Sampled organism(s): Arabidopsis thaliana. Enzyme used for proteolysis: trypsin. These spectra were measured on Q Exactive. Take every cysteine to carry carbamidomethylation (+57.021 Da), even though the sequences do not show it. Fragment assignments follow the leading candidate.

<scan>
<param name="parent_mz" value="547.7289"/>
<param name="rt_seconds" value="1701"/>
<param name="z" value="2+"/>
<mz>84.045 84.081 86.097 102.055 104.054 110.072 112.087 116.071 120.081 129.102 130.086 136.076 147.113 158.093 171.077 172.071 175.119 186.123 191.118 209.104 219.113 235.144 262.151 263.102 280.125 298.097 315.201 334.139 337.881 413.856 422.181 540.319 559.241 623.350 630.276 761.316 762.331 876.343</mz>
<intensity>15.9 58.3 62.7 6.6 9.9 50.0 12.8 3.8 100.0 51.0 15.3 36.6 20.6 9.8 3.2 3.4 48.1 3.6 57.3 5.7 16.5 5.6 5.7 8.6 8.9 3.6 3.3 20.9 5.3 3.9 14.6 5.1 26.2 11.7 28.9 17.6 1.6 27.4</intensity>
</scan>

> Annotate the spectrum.
y1 175.119, y2 262.151, y3 422.181, y4 559.241, y4 2+ 280.125, y5 630.276, y6 761.316, y7 876.343, b2 219.113, b3 334.139, y1-NH3 158.093, a2 191.118, internal-AH 209.104, internal-FD 263.102, internal-HC 298.097, immonium M 104.054, immonium H 110.072, immonium R-NH3 112.087, immonium F 120.081

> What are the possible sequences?
#1 AFDMAHCSR	0.99

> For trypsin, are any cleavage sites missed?
Missed cleavages: none.